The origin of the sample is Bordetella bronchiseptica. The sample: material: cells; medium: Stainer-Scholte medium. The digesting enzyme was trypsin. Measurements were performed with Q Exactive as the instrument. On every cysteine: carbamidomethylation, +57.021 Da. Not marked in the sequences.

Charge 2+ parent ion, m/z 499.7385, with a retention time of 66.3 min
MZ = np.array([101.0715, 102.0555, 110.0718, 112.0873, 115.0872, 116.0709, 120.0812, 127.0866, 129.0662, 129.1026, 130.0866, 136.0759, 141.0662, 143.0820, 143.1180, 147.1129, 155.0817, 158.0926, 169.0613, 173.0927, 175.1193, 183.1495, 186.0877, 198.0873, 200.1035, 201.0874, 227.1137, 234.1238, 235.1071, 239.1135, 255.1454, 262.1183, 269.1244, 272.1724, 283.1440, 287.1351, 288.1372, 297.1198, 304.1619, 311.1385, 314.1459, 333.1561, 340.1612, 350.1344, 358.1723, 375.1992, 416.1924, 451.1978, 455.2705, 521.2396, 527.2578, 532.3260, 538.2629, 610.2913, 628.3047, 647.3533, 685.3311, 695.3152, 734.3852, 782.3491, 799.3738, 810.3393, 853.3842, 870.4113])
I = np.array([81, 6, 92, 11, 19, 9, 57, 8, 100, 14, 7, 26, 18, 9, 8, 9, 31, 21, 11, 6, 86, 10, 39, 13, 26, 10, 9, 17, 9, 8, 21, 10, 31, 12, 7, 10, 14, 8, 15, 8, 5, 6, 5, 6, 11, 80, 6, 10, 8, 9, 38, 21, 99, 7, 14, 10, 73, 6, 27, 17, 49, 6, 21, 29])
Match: GAANFYAER
Estimated confidence: high
Could also be: n/a
Theoretical neutral mass: 997.4617 Da | Matched intensity: 67% | Backbone bonds with an ion: 7 of 8 | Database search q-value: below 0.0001 | Protein match: Cysteine desulfurase IscS (iscS, A0ABR4R9D3) | Residues: 84-92 | Species: Bordetella bronchiseptica | Precursor neutral mass: 997.462 Da | Order not shown by the fragments: G1-A2
Peak assignments:
a2: 101.0715
Imm-E: 102.0555
Imm-R-NH3: 112.0873
internal AA-CO: 115.0872
Imm-F: 120.0812
b2: 129.0662
Imm-Y: 136.0759
internal AA: 143.0820
y1-NH3: 158.0926
internal AE-CO: 173.0927
y1: 175.1193
internal AN: 186.0877
b3: 200.1035
internal AE: 201.0874
internal NF-CO: 234.1238
internal YA: 235.1071
internal NF: 262.1183
internal FY-CO: 283.1440
y2-NH3: 287.1351
b4-NH3: 297.1198
y2: 304.1619
internal FY: 311.1385
b4: 314.1459
internal ANF: 333.1561
y3-NH3: 358.1723
y3: 375.1992
y4-NH3: 521.2396
y4: 538.2629
y5: 685.3311
b7: 695.3152
y6-NH3: 782.3491
y6: 799.3738
y7-NH3: 853.3842
y7: 870.4113
Likely interfering peptide: SRAPDTHSDFIPR/3 at m/z 500.25, with y2 272.1724, b5 527.2578, y4 532.3260, b6 628.3047, y5 647.3533, y6 734.3852